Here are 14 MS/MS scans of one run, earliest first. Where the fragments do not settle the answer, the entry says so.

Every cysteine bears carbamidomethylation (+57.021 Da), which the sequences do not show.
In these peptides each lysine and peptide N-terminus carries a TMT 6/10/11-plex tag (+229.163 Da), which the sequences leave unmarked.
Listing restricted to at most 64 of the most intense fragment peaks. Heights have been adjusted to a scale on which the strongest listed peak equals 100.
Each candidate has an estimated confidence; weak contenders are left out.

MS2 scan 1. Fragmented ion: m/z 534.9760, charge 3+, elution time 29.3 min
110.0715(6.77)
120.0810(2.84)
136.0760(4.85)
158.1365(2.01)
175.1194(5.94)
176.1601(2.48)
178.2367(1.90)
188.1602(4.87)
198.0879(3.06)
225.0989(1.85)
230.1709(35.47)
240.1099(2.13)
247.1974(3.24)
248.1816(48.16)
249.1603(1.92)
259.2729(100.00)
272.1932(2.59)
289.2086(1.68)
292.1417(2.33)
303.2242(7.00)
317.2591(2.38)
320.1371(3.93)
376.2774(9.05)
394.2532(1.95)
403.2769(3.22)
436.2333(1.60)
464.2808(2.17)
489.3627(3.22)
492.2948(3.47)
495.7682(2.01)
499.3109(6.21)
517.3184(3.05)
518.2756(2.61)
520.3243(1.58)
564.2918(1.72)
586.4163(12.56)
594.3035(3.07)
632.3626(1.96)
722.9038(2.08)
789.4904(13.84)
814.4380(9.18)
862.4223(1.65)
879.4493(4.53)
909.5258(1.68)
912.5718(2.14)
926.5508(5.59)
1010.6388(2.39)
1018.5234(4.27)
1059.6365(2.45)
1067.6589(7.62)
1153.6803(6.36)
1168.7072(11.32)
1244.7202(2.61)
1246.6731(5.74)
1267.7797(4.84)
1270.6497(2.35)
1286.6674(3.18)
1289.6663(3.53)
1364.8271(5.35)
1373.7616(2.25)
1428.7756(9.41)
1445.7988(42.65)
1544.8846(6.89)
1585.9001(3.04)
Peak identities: tag ion (230.1709) | b3 (789.4904) | y6 (814.4380) | imm(H) (110.0715) | b6 (1153.6803) | y1 (175.1194) | b4 (926.5508) | imm(F) (120.0810) | y4 (564.2918) | a1 (289.2086) | b4-NH3 (909.5258) | b5(2+) (520.3243)
Matches:
* SKDHLNFQR [very likely]
Elemental formula: C65[13C]8H117N19[15N]2O19 | Theoretical neutral mass: 1601.9044 Da | Cleavages seen: 5 of 8

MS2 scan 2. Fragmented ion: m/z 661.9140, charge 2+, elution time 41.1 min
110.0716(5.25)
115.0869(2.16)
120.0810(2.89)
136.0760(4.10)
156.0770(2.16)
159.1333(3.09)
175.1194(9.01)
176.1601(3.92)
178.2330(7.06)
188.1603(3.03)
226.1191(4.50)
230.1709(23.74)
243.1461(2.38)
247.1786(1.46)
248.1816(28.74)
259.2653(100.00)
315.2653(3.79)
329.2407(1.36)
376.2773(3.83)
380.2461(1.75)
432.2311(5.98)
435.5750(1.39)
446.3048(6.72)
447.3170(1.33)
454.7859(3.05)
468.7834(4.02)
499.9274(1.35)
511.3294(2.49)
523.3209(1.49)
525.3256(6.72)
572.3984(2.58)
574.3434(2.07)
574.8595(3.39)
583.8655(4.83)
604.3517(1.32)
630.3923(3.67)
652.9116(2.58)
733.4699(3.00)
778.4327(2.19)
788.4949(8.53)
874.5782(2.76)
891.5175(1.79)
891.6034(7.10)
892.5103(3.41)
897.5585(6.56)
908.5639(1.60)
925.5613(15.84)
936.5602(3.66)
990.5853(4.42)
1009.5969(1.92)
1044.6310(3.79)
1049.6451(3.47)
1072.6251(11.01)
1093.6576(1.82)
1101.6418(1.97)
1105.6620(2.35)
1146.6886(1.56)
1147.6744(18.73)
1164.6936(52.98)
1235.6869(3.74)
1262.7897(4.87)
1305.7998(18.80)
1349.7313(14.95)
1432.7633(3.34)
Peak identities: tag ion (230.1709) | y1 (175.1194) | y5 (891.6034) | y5(2+) (446.3048) | b5(2+) (525.3256) | b2 (432.2311) | b4(2+) (468.7834) | b4 (936.5602) | b5 (1049.6451) | b6(2+) (574.8595) | imm(F) (120.0810) | y5-NH3 (874.5782) | precursor-H2O(2+) (652.9116) | a4 (908.5639)
Matches:
* SDKFIVR [likely]

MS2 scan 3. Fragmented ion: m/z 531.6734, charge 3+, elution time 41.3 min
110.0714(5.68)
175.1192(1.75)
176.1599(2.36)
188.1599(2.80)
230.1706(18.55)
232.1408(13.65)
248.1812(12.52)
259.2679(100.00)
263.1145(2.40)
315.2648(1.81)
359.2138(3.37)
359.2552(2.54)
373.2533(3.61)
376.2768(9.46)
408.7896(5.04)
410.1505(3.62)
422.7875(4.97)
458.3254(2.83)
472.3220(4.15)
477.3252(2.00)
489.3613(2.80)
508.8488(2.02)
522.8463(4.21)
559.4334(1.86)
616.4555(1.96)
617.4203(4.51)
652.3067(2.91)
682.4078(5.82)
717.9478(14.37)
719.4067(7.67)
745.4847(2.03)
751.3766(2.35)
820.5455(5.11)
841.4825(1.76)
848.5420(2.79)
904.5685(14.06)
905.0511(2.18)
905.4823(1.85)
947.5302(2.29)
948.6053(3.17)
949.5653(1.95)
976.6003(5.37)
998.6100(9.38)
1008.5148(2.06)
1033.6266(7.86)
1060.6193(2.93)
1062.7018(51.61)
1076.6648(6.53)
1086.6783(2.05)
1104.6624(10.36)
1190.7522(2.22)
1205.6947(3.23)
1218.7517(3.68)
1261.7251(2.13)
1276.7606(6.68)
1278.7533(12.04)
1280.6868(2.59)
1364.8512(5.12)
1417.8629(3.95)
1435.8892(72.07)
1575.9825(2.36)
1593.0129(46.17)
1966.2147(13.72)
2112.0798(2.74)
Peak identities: precursor (1593.0129) | tag ion (230.1706) | b7 (1104.6624) | y1 (376.2768) | b6 (1033.6266) | a7 (1076.6648) | b5 (976.6003) | a4 (820.5455) | y4 (617.4203) | a5 (948.6053) | y2 (489.3613) | b4 (848.5420) | y5 (745.4847) | a2 (616.4555) | y7 (949.5653)
Matches:
* GKGFQGAIK [very likely]
Elemental formula: C65[13C]12H128N15[15N]3O17 | Theoretical neutral mass: 1592.0018 Da | Cleavages seen: 6 of 8

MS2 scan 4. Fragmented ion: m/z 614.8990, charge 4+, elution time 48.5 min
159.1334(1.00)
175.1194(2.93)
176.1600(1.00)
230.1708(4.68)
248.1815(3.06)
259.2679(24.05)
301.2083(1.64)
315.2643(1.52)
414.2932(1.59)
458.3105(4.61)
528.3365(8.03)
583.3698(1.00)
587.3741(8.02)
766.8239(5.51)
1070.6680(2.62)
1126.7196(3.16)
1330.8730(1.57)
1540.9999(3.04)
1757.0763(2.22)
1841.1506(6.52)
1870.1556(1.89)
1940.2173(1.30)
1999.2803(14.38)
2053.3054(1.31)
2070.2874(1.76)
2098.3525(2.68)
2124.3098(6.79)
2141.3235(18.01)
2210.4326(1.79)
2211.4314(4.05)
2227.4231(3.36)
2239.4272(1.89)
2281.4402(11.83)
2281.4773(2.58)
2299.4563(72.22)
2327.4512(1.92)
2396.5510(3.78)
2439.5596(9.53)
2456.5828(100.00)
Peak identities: precursor (2456.5828) | b10 (1999.2803) | tag ion (230.1708) | y4 (458.3105) | b12 (2211.4314) | y8 (1126.7196) | y10 (1540.9999) | y1 (175.1194) | b11 (2098.3525) | y12 (1757.0763) | y13 (1870.1556) | b6 (1330.8730)
Matches:
* KISEGKPVKDVLAR [very likely]
Elemental formula: C100[13C]16H202N24[15N]4O28 | Theoretical neutral mass: 2455.5662 Da | Cleavages seen: 8 of 13

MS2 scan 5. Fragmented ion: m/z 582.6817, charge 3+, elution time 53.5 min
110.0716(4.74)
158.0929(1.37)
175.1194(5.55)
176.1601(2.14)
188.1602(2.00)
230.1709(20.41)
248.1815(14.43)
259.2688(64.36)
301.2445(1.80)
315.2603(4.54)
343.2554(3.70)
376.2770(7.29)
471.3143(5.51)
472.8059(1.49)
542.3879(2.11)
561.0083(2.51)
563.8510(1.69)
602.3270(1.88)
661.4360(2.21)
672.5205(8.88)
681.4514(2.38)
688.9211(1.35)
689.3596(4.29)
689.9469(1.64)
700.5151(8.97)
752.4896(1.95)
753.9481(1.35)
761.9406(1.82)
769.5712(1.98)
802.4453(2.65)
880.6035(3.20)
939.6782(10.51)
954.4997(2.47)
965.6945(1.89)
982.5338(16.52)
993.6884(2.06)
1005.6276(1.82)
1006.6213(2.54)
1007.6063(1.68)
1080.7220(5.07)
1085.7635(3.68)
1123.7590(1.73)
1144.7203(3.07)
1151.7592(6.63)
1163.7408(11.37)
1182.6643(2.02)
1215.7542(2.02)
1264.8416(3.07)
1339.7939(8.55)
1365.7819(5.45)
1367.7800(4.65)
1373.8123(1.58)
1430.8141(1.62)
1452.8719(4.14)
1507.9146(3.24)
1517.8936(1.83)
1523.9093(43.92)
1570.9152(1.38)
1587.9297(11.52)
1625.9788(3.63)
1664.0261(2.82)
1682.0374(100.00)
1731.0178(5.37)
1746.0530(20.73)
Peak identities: tag ion (230.1709) | y10-CH4SO (982.5338) | b2 (700.5151) | a2 (672.5205) | y11-CH4SO (1339.7939) | b7-CH4SO (1151.7592) | y1 (175.1194) | b6-CH4SO (1080.7220) | a1 (315.2603) | y7 (689.3596) | b1 (343.2554) | b4-CH4SO (880.6035) | b8-CH4SO (1264.8416) | b6 (1144.7203) | y8 (802.4453) | b5-CH4SO (993.6884) | b7 (1215.7542) | a3 (769.5712) | y6 (602.3270) | b4(2+) (472.8059) | y1-NH3 (158.0929)
Matches:
* LKPM[Oxidation]ISALGGER [very likely]
Elemental formula: C71[13C]8H138N18[15N]2O21S | Theoretical neutral mass: 1745.0275 Da | Cleavages seen: 7 of 11

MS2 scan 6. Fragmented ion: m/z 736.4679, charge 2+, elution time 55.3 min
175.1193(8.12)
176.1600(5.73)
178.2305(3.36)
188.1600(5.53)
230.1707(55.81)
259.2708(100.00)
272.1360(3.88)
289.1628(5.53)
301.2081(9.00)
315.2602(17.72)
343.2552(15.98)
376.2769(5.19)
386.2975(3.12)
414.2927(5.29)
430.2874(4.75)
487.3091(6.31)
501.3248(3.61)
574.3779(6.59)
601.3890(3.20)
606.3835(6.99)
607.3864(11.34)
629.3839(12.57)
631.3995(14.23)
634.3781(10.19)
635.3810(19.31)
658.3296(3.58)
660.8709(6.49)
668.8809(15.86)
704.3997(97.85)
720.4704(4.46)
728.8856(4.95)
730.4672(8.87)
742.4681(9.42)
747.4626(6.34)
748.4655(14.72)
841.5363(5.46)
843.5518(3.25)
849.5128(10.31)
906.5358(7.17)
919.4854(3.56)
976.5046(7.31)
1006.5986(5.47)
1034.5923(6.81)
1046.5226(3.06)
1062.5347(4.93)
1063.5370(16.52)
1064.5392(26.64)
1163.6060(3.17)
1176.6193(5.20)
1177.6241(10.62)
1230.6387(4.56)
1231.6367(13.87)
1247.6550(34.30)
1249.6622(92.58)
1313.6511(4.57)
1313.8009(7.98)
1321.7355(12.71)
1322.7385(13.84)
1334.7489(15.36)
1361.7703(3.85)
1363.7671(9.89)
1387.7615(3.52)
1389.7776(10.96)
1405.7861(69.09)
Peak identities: tag ion (230.1707) | y4 (631.3995) | b4 (629.3839) | b5 (742.4681) | b1 (301.2081) | y5 (730.4672) | y3 (574.3779) | b6 (841.5363) | b2 (414.2927) | y1 (376.2769) | b3 (501.3248) | y6 (843.5518) | a4 (601.3890) | a2 (386.2975)
Matches:
* AISQIVGPTK [very likely]
Elemental formula: C61[13C]8H120N14[15N]2O18 | Theoretical neutral mass: 1470.9176 Da | Cleavages seen: 8 of 9

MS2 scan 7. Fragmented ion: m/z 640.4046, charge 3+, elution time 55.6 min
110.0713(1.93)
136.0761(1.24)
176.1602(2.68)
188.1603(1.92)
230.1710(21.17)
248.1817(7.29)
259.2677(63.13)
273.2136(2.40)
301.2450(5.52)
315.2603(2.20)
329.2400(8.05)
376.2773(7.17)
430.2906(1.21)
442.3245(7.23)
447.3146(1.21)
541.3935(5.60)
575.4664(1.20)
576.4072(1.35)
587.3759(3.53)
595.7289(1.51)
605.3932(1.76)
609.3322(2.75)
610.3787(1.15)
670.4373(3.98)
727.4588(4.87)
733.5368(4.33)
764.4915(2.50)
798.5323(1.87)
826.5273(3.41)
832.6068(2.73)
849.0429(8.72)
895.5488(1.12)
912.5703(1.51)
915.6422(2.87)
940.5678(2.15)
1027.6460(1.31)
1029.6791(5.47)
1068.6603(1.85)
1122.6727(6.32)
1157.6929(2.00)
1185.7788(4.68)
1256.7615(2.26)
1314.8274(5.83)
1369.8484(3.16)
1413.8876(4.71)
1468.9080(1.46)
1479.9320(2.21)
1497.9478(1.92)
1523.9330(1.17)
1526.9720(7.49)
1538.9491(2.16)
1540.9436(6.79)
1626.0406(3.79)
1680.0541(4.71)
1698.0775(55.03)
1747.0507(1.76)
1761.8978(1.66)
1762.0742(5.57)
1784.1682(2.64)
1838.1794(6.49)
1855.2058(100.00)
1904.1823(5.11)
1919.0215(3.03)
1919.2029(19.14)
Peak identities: tag ion (230.1710) | precursor (1919.2029) | b1 (329.2400) | y10-CH4SO (1526.9720) | b2 (442.3245) | y1 (376.2773) | b9-CH4SO (1122.6727) | y8-CH4SO (1314.8274) | b3 (541.3935) | a1 (301.2450) | b5 (727.4588) | y9-CH4SO (1413.8876) | y7-CH4SO (1185.7788) | y2 (733.5368) | b4 (670.4373) | b6 (826.5273) | y4-CH4SO (915.6422) | y3 (832.6068) | b10-CH4SO (1479.9320) | b7 (940.5678) | a6 (798.5323) | a7 (912.5703)
Matches:
* VLVEGVNM[Oxidation]VKK [very likely]
Elemental formula: C78[13C]12H158N17[15N]3O22S | Theoretical neutral mass: 1918.1894 Da | Cleavages seen: 10 of 10

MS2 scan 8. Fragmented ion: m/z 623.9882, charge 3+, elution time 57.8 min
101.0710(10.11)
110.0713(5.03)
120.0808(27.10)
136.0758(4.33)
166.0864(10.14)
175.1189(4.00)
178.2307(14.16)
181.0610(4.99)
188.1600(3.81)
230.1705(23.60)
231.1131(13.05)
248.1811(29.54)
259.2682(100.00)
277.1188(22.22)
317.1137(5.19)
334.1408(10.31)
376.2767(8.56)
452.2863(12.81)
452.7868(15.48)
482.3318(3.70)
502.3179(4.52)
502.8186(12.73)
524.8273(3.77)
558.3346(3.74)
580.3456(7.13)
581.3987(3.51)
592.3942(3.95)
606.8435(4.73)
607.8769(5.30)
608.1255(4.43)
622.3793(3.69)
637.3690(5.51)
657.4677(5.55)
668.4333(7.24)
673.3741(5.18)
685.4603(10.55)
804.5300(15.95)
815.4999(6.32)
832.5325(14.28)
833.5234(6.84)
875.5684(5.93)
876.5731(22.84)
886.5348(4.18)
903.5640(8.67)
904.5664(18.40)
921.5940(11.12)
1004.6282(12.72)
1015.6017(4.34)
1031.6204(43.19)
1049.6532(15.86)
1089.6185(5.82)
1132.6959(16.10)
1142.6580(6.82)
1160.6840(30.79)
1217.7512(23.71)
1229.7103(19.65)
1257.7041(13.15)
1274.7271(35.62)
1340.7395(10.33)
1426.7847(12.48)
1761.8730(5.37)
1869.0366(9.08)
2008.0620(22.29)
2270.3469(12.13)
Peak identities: b9 (1274.7271) | b8 (1160.6840) | imm(F) (120.0808) | tag ion (230.1705) | y2-NH3 (277.1188) | a5 (804.5300) | b5 (832.5325) | b9-NH3 (1257.7041) | b6(2+) (452.2863) | b4 (685.4603) | y3-NH3 (334.1408) | y1 (166.0864) | imm(Q) (101.0710) | b6 (903.5640) | b4-NH3 (668.4333) | b8-H2O (1142.6580) | b5-NH3 (815.4999) | a6 (875.5684) | a4 (657.4677) | b7-NH3 (1015.6017) | b6-NH3 (886.5348) | b2-NH3 (482.3318) | b3-NH3 (581.3987)
Matches:
* RLVSFAEQNMGGGQF [toss-up]
* RLVSFAQQNMGGGQF with an M+1 precursor [long shot]
Different peptides fit this precursor.

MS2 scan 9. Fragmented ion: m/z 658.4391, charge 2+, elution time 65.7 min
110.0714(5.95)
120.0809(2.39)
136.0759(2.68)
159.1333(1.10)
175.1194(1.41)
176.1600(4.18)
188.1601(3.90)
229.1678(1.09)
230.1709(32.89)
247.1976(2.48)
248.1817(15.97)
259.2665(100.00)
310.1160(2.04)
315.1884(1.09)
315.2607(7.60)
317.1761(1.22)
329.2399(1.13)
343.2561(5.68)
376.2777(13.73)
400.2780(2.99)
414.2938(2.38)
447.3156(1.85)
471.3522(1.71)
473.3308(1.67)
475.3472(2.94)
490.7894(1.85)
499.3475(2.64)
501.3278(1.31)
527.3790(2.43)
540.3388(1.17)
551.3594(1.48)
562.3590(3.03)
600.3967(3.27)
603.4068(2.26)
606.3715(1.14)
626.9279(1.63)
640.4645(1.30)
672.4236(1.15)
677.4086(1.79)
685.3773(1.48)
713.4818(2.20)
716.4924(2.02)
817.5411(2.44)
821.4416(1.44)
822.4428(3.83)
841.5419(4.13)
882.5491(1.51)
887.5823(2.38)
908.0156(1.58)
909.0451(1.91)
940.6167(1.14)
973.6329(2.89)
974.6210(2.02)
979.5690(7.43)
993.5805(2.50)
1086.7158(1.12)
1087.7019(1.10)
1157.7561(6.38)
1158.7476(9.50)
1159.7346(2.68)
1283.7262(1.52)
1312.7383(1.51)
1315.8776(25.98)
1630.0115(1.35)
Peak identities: tag ion (230.1709) | precursor (1315.8776) | y1 (376.2777) | a1 (315.2607) | b1 (343.2561) | b6 (841.5419) | b4 (600.3967) | b2 (400.2780) | y2 (475.3472) | y7 (973.6329) | b3 (499.3475) | y5 (817.5411) | y3 (603.4068) | b5 (713.4818) | y4 (716.4924) | a3 (471.3522) | b7 (940.6167)
Matches:
* LGVTLQVK [near certain]
Elemental formula: C55[13C]8H112N12[15N]2O15 | Theoretical neutral mass: 1314.8641 Da | Cleavages seen: 7 of 7
Apparently also in the isolation window: IALIATEK, 2+, precursor 658.93. Ions: b2 (414.2938) | b3 (527.3790) | y3 (606.3715) | b4 (640.4645) | y4 (677.4086) | y7 (974.6210)

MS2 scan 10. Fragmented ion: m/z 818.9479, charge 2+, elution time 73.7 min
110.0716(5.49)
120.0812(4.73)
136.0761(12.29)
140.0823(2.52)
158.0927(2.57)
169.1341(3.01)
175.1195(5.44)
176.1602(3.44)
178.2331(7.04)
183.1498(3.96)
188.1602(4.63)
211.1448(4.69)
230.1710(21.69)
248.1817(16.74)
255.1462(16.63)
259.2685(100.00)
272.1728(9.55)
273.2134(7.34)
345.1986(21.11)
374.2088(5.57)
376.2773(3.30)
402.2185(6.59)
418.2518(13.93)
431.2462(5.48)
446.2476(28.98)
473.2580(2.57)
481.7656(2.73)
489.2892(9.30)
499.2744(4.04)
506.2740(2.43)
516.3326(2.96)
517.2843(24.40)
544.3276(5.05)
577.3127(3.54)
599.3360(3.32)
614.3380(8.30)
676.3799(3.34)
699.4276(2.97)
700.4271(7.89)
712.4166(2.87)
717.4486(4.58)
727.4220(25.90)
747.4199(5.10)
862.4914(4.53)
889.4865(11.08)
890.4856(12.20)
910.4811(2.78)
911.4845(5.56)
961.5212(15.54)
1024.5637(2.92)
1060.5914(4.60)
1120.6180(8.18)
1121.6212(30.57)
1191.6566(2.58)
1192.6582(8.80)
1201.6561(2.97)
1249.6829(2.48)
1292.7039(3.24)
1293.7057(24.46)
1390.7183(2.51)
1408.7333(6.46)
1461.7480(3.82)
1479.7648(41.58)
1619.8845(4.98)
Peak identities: b2 (446.2476) | b5 (727.4220) | b3 (517.2843) | tag ion (230.1710) | b1 (345.1986) | y2-NH3 (255.1462) | b7 (961.5212) | a2 (418.2518) | imm(Y) (136.0761) | b6 (890.4856) | y2 (272.1728) | a3 (489.2892) | b4 (614.3380) | y10 (1120.6180) | y3-NH3 (402.2185) | y7(2+) (374.2088) | y1 (175.1195) | y7 (747.4199) | imm(F) (120.0812) | int PL (211.1448) | b8 (1060.5914) | a6 (862.4914) | b3-H2O (499.2744) | int PL-CO (183.1498) | y5 (577.3127) | y6 (676.3799) | y12 (1292.7039) | a5 (699.4276) | y8 (910.4811) | y11 (1191.6566) | y1-NH3 (158.0927) | y4 (506.2740)
Matches:
* DTAPLYAVASFPR [near certain]
Elemental formula: C73[13C]4H118N17[15N]O21 | Theoretical neutral mass: 1635.8823 Da | Cleavages seen: 11 of 12

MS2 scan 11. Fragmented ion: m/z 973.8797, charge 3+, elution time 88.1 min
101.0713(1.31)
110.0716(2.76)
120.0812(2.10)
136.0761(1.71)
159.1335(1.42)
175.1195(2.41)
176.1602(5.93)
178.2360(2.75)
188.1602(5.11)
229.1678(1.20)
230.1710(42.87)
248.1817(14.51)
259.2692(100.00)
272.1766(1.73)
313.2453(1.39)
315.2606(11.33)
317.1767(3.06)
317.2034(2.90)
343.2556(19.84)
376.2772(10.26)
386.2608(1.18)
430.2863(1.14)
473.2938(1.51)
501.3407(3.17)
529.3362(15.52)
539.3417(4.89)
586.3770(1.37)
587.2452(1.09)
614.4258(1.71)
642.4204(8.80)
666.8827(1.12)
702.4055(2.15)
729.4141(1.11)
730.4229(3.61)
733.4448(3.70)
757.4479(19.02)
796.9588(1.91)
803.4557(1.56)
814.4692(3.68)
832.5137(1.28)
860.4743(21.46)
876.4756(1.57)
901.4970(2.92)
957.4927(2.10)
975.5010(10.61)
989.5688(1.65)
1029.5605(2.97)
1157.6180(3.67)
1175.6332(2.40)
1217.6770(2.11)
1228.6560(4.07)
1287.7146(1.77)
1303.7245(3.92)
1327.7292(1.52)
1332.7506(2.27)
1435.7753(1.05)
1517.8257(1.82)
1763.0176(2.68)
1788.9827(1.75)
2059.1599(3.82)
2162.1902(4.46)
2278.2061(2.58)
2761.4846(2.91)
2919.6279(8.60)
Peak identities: tag ion (230.1710) | y5 (860.4743) | b1 (343.2556) | b4 (757.4479) | b2 (529.3362) | a1 (315.2606) | y6 (975.5010) | y1 (376.2772) | b3 (642.4204) | precursor (2919.6279) | y2 (539.3417) | b9 (1228.6560) | int FLKD (733.4448) | b5 (814.4692) | b8 (1157.6180) | a2 (501.3407) | b7 (1029.5605) | b6 (901.4970) | y11 (1763.0176) | y16 (2278.2061) | y7 (1332.7506) | y3 (702.4055) | y6-H2O (957.4927) | imm(F) (120.0812) | y9(2+) (796.9588) | a3 (614.4258) | imm(Y) (136.0761) | y4 (803.4557) | b10 (1327.7292) | int KD (473.2938) | int LKD (586.3770) | imm(Q) (101.0713) | y7(2+) (666.8827)
Matches:
* LWIDGSQQAVFLKDGTYYK [near certain]
Elemental formula: C129[13C]12H214N27[15N]3O36 | Theoretical neutral mass: 2918.6151 Da | Cleavages seen: 17 of 18

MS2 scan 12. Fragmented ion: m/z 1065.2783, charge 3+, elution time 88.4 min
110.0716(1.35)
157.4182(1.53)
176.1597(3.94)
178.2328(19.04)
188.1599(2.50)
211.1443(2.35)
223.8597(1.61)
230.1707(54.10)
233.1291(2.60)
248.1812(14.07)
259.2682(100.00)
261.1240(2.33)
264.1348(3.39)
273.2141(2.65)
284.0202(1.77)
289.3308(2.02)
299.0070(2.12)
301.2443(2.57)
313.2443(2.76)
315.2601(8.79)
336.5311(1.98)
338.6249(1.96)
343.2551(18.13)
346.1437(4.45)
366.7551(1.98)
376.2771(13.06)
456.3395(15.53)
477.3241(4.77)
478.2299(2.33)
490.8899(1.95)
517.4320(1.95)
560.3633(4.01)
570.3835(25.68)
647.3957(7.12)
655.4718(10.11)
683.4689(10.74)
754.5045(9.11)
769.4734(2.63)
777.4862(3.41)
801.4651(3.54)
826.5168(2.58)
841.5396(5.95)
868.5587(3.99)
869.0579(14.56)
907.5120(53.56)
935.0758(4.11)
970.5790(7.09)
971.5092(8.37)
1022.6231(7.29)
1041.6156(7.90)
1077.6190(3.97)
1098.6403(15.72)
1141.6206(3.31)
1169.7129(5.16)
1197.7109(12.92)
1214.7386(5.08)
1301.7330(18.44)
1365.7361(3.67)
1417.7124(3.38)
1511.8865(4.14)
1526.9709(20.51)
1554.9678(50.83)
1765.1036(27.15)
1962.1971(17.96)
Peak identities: tag ion (230.1707) | y6-CH4SO (907.5120) | b11 (1554.9678) | b13 (1765.1036) | b3 (570.3835) | a11 (1526.9709) | b1 (343.2551) | b9 (1098.6403) | b2 (456.3395) | y1 (376.2771) | b10 (1197.7109) | b4 (683.4689) | a4 (655.4718) | b5 (754.5045) | a1 (315.2601) | y6 (971.5092) | b8 (1041.6156) | y4-CH4SO (647.3957) | b7 (970.5790) | b6 (841.5396) | a10 (1169.7129) | y2 (477.3241) | int PTM[Oxidation] (346.1437) | y3-CH4SO (560.3633) | y10-CH4SO (1365.7361) | b11-NH3(2+) (769.4734) | b12(2+) (826.5168)
Matches:
* ILNIASEAGVKPLPTM[Oxidation]IPYSM[Oxidation]TK [near certain]
Elemental formula: C136[13C]12H248N29[15N]3O40S2 | Theoretical neutral mass: 3192.8111 Da | Cleavages seen: 16 of 22

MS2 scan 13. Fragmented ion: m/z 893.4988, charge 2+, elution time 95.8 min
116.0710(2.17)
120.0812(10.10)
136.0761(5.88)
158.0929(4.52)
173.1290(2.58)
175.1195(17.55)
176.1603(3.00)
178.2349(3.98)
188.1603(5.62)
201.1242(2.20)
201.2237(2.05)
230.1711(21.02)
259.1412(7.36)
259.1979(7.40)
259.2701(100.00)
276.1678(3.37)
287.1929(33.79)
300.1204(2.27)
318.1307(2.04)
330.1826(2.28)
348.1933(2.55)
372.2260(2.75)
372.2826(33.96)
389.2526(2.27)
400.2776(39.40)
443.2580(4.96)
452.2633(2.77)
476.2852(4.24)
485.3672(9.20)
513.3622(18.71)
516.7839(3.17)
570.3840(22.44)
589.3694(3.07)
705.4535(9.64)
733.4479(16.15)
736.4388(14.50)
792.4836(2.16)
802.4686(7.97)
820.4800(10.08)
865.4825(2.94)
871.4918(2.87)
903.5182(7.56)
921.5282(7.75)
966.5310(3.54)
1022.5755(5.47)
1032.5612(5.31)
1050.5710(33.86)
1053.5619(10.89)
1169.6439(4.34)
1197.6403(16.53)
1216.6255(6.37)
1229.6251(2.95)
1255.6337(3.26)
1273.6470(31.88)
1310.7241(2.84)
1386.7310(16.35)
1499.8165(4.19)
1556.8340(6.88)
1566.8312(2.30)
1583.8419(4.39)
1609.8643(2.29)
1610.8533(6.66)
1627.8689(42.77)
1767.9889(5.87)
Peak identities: b2 (400.2776) | a2 (372.2826) | b8 (1050.5710) | b1 (287.1929) | y11 (1273.6470) | b4 (570.3840) | tag ion (230.1711) | b3 (513.3622) | y1 (175.1195) | b9 (1197.6403) | y12 (1386.7310) | b5 (733.4479) | y6 (736.4388) | y9 (1053.5619) | imm(F) (120.0812) | b6 (820.4800) | a5 (705.4535) | a3 (485.3672) | b6-H2O (802.4686) | b7 (921.5282) | b7-H2O (903.5182) | a1 (259.1979) | y2-NH3 (259.1412) | y10 (1216.6255) | imm(Y) (136.0761) | a8 (1022.5755) | b8-H2O (1032.5612) | y1-NH3 (158.0929) | a9 (1169.6439) | y4 (476.2852) | y13 (1499.8165) | y8 (966.5310) | y2 (276.1678) | y11-H2O (1255.6337) | y5 (589.3694) | y7 (865.4825) | b10 (1310.7241) | y3-NH3 (372.2260) | int LS-CO (173.1290) | int FLS (348.1933) | int FLS-H2O (330.1826) | int STE-H2O (300.1204) | y3 (389.2526) | int LS (201.1242) | a6 (792.4836) | int STE (318.1307)
Matches:
* GLIGYSTEFLSLTR [near certain]
Elemental formula: C79[13C]4H133N18[15N]O24 | Theoretical neutral mass: 1784.9875 Da | Cleavages seen: 13 of 13

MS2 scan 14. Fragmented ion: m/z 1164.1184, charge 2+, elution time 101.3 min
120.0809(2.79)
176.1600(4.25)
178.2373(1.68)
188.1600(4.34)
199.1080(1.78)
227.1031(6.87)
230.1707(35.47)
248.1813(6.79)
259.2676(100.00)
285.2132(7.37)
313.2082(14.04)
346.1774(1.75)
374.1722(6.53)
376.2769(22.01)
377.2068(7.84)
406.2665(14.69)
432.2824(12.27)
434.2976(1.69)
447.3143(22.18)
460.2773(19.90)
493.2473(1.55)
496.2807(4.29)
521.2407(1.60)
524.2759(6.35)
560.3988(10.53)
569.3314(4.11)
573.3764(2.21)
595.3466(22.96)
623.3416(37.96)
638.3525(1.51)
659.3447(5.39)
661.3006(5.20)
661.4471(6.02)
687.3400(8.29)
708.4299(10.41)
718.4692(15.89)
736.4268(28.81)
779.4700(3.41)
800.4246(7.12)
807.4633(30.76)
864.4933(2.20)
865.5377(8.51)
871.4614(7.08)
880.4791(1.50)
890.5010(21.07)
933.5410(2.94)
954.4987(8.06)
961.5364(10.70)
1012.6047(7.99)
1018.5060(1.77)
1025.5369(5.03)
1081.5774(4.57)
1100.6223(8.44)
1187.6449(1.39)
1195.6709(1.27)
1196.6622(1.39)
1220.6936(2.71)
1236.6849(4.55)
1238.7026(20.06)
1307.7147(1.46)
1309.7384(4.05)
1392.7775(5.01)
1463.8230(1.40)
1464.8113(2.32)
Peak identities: b3-CH4SO (623.3416) | tag ion (230.1707) | b5-CH4SO (807.4633) | b4-CH4SO (736.4268) | y2 (447.3143) | y1 (376.2769) | y9 (1238.7026) | b2-CH4SO (460.2773) | y5 (718.4692) | y3 (560.3988) | y6 (865.5377) | b3 (687.3400) | b6-CH4SO (954.4987) | y7 (1012.6047) | b1 (377.2068) | b4 (800.4246) | b5 (871.4614) | int PEF (374.1722) | b2 (524.2759) | y4 (661.4471) | a3 (659.3447) | b7-CH4SO (1025.5369) | y11-CH4SO (1392.7775) | a2 (496.2807) | y10 (1309.7384) | imm(F) (120.0809) | y9-H2O (1220.6936) | b6 (1018.5060) | int PEFF (521.2407) | y12-CH4SO (1463.8230)
Matches:
* M[Oxidation]FYLAM[Oxidation]APEFFGTIAK [near certain]
Elemental formula: C105[13C]8H169N19[15N]2O27S2 | Theoretical neutral mass: 2326.2147 Da | Cleavages seen: 14 of 15

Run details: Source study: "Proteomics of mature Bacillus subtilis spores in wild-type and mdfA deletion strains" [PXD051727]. The origin of the sample is Bacillus subtilis PY79. Sample details: strain: PY79; material: mature spores; extract: high pH reversed-phase peptide fraction; fraction: 7. The peptides come from proteins digested with trypsin. Run on Orbitrap Fusion.